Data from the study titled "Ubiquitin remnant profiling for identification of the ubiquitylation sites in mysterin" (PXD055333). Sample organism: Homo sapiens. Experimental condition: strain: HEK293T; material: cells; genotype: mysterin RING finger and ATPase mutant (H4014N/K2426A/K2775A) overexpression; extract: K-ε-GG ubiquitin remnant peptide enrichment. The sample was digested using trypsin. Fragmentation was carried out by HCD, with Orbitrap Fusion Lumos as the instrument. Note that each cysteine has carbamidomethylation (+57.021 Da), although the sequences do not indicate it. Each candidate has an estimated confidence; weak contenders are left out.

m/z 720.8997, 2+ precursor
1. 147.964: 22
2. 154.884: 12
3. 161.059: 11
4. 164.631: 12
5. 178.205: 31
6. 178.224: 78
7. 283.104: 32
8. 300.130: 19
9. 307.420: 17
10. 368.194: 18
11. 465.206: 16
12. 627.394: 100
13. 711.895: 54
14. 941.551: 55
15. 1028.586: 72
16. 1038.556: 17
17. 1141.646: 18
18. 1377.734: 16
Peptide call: QGNLSSQVPLK(+114.04)R
Confidence: fairly high
Mods: a diglycine remnant of ubiquitin on K11
Monoisotopic mass: 1439.7845 Da
Cleavages seen: 4 of 11
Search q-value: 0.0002
Source protein: DNA-dependent protein kinase catalytic subunit (PRKDC, P78527)
Protein positions: 3148-3159
Organism: Homo sapiens
Observed mass: 1439.785 Da
Order not shown by the fragments: Q1-N3, S6-V8, P9-R12
Fragment matches: 627.394 (y4+); 1028.586 (y8+); 941.551 (y7+); 711.895 (precursor-H2O++); 283.104 (b3-NH3+); 300.130 (b3+)